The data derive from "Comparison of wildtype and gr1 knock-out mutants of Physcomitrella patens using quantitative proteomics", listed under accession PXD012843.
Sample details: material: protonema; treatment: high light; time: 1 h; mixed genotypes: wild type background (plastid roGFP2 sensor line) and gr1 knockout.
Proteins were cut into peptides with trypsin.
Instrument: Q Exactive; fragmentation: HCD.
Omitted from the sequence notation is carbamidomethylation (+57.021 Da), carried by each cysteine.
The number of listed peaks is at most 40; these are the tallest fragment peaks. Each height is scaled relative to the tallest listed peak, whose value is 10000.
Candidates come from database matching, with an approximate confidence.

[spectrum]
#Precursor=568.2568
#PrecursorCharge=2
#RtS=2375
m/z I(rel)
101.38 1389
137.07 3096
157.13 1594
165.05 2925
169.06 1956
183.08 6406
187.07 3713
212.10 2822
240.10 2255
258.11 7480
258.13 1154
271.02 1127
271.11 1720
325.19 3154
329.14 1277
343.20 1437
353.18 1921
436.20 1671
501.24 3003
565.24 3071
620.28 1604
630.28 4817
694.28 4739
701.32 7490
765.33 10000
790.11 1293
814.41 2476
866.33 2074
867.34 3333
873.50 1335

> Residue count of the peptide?
10 residues long.

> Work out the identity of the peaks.
436.20: y3 +NM[Oxidation]R; 565.24: y4 +E; 694.28: y5 +E; 765.33: y6 +A; 187.07: b2 +EG; 258.11: b3 +A; 501.24: y4-64; 630.28: y5-64; 701.32: y6-64; 814.41: y7-64; 169.06: b2-18; 240.10: b3-18; 353.18: b4-18

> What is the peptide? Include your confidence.
EGALAEENM[Oxidation]R
Probability correct: 99%
Next best: nothing close

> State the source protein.
Tr-type G domain-containing protein (LOC112284808, A9U245), residues 674 to 683.

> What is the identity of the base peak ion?
You are looking at y6 at m/z 765.33, which corresponds to the last 6 residues (AEENMR), charge 1+.